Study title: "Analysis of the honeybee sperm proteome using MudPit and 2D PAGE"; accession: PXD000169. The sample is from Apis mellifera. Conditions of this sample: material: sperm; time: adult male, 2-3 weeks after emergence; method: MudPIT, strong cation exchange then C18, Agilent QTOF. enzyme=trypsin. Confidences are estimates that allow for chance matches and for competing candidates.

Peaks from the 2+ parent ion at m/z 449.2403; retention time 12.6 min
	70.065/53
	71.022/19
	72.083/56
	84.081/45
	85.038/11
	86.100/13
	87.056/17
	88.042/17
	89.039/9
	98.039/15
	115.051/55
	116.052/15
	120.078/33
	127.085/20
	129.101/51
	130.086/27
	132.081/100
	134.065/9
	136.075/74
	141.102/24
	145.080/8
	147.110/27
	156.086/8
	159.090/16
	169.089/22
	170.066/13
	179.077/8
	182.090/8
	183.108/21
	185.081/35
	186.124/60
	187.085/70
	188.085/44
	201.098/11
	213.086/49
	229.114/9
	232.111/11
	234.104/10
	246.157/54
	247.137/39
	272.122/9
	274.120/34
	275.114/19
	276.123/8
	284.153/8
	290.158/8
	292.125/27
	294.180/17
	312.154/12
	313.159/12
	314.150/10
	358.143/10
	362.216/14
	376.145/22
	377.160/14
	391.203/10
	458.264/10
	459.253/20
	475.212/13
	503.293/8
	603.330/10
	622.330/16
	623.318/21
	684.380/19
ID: NVYQVFK - 0.70
Measured neutral mass: 896.466 Da
Assignments:
mz,ion
72.083,imm(V)
84.081,imm(K-NH3)
87.056,a1
120.078,imm(F)
129.101,y1-H2O
130.086,y1-NH3
136.075,imm(Y)
147.110,y1
186.124,a2
294.180,y2
391.203,internal VYQ
503.293,y4-H2O
684.380,y5